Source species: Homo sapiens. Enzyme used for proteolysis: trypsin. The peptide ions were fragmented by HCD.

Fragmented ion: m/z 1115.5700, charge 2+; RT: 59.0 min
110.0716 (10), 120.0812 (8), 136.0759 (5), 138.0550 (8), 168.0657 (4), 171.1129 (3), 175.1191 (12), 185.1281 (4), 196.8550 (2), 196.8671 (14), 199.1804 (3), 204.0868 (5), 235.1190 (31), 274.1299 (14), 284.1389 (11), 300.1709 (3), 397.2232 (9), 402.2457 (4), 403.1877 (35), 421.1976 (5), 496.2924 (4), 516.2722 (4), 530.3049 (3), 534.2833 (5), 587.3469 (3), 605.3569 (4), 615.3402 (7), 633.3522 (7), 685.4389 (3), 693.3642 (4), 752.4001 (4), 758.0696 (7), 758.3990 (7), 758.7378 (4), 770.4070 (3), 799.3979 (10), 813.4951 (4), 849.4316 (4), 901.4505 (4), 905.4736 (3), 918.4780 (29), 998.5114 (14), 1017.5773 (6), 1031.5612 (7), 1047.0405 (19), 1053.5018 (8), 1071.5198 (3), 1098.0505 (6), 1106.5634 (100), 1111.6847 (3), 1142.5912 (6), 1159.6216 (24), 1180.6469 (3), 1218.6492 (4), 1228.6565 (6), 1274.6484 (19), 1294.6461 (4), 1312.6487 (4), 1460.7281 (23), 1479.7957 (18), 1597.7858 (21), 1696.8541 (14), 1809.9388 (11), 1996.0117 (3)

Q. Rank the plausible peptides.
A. HPWIVHWDQLPQYQLNR
Posterior probability: 0.99

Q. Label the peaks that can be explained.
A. 1106.56 = p-H2O++, 403.19 = b(3)-H2O, 235.12 = b(2), 918.48 = y(7), 1159.62 = y(9), 1460.73 = y(11), 1597.79 = y(12), 1274.65 = y(10), 1047.04 = y(16)++, 998.51 = y(15)++, 1696.85 = y(13), 175.12 = y(1), 1809.94 = y(14), 284.14 = PW internal, 110.07 = H immonium, 799.40 = y(12)++, 397.22 = PWI internal, 1053.50 = b(8)-H2O, 633.35 = b(5), 615.34 = b(5)-H2O, 1031.56 = y(8), 1142.59 = y(9)-NH3, 534.28 = b(4), 136.08 = Y immonium, 421.20 = b(3), 516.27 = b(4)-H2O, 605.36 = a(5), 901.45 = y(7)-NH3, 496.29 = PWIV internal, 1312.65 = b(10), 402.25 = y(3), 693.36 = y(5), 752.40 = b(6)-H2O, 1294.65 = b(10)-H2O, 905.47 = y(14)++, 1996.01 = y(15), 770.41 = b(6), 530.30 = y(4), 300.17 = WI internal, 1071.52 = b(8)

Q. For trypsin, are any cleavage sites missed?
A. No, none.

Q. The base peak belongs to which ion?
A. The peak at m/z 1106.5634 comes from p-H2O++, that is, the whole peptide after loss of water.

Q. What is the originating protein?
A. Ribosomal protein S6 kinase alpha-3 (RPS6KA3, P51812), residues 676 to 692.